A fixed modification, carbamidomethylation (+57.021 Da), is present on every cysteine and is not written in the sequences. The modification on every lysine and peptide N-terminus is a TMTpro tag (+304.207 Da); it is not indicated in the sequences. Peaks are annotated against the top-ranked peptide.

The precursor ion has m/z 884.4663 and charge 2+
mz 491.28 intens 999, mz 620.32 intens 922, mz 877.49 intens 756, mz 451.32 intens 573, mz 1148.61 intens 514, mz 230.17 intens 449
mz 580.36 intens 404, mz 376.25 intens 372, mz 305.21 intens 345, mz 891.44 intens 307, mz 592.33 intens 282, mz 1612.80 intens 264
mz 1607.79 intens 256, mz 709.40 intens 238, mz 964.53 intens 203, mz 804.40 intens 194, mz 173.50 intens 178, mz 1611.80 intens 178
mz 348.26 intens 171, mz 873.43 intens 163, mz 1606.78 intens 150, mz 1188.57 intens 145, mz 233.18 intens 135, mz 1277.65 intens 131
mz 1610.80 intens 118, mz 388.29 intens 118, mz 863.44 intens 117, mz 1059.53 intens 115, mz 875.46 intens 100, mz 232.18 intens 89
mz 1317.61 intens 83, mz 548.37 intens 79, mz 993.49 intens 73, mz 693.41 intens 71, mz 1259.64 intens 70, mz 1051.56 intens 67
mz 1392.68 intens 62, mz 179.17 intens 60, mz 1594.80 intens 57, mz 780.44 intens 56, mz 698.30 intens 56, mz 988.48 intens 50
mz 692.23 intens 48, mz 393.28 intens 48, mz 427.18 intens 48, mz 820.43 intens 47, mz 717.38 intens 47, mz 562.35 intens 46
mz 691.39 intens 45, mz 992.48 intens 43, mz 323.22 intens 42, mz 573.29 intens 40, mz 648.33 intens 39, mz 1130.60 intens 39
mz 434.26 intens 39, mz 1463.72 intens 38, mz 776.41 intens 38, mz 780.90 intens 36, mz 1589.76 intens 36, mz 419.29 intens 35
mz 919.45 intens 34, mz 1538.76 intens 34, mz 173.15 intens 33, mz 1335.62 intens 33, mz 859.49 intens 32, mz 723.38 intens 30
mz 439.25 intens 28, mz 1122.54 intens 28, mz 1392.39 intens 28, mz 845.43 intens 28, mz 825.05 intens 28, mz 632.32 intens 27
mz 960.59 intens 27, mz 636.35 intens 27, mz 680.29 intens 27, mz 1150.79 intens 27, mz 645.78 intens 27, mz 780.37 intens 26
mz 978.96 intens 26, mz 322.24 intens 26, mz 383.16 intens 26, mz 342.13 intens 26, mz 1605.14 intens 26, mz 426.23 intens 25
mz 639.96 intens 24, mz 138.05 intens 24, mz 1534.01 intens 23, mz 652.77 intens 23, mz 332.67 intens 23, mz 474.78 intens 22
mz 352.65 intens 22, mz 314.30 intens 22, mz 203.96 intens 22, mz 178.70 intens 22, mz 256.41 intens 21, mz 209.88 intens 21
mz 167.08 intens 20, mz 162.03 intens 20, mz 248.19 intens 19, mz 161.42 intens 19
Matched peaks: 305.21 (cleaved tag) | 342.13 (int. DEP) | 348.26 (a1) | 376.25 (b1) | 427.18 (int. PAEE) | 439.25 (y5++) | 451.32 (y1) | 491.28 (b2) | 562.35 (y2-H2O) | 580.36 (y2) | 592.33 (a3) | 620.32 (b3) | 691.39 (y3-H2O) | 709.40 (y3) | 717.38 (b4) | 776.41 (a5) | 780.44 (y4) | 804.40 (b5) | 859.49 (y5-H2O) | 863.44 (a6) | 873.43 (b6-H2O) | 875.46 (p-H2O++) | 877.49 (y5) | 891.44 (b6) | 964.53 (y6) | 1051.56 (y7) | 1059.53 (b8) | 1130.60 (y8-H2O) | 1148.61 (y8) | 1188.57 (b9) | 1259.64 (y9-H2O) | 1277.65 (y9) | 1317.61 (b10) | 1392.68 (y10)
Candidate: ADEPSSPAEEK (almost certain, 99%)
Formula: C63[13C]14H124N14[15N]4O28
Calculated mass: 1766.9184 Da
Error: -0.2 ppm
Intensity explained: 67%
Backbone bonds with an ion: 10 of 10
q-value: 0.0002
Source protein: General transcription factor IIIC subunit 4 (Gtf3c4, A0A8I6AGY8)
Residues the ladder does not order: none

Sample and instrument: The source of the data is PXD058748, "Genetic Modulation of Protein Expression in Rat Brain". The sample was sourced from Rattus norvegicus. Conditions of this sample: material: whole brain. Proteins were proteolysed with trypsin. Tandem mass spectra were obtained on Orbitrap Fusion by means of HCD fragmentation.